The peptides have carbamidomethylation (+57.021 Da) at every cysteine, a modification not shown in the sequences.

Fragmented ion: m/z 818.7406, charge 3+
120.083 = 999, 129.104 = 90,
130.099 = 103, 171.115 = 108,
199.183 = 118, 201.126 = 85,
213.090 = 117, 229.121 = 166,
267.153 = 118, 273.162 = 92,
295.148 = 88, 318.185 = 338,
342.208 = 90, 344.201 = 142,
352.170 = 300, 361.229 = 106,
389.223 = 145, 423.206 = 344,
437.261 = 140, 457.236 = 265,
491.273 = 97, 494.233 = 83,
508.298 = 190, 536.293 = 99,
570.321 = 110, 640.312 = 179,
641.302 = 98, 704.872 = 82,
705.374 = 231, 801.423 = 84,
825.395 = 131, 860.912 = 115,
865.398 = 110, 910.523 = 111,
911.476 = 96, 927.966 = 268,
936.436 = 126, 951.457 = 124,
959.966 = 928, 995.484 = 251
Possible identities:
* LGFFAPTAGQEASQLASHFAM[Oxidation]EK - strong
Chemical formula: C110H164N28O34S
Error: +12.8 ppm
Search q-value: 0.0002
Organism: Carnobacterium maltaromaticum
Measured neutral mass: 2453.200 Da
Stretches of unproven order: L1-G2, P6-T7, G9-L15, S17-H18, A20-K23
Fragment annotation: y_4 494.233, y_5 +F 641.302, y_7 +SH 865.398, y_8 +A 936.436, y_15^2 825.395, y_16^2 +A 860.912, y_18^2 +PT 959.966, y_19^2 +A 995.484, b_2 +LG 171.115, b_3 +F 318.185, b_5 +FA 536.293, y_1-H2O 129.104, y_18-CH4SO^2 927.966, y_18-NH3^2 951.457, a_5 508.298, int FF-CO 267.153, int FF 295.148, int GFF 352.170, int GFFA 423.206, imm. F 120.083

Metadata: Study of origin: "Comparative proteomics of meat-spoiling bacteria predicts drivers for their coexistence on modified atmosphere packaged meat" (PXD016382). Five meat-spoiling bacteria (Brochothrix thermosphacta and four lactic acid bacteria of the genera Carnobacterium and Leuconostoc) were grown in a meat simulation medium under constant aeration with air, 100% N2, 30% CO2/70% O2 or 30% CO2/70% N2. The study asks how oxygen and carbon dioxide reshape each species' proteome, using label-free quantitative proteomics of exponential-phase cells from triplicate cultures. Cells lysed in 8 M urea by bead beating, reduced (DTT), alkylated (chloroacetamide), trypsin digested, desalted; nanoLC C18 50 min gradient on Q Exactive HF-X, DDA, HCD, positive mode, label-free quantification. Recorded for this sample: material: bacterial cells; medium: meat simulation medium; time: exponential growth phase. The proteins were cleaved with trypsin. Instrument and fragmentation method: Q Exactive HF-X, HCD.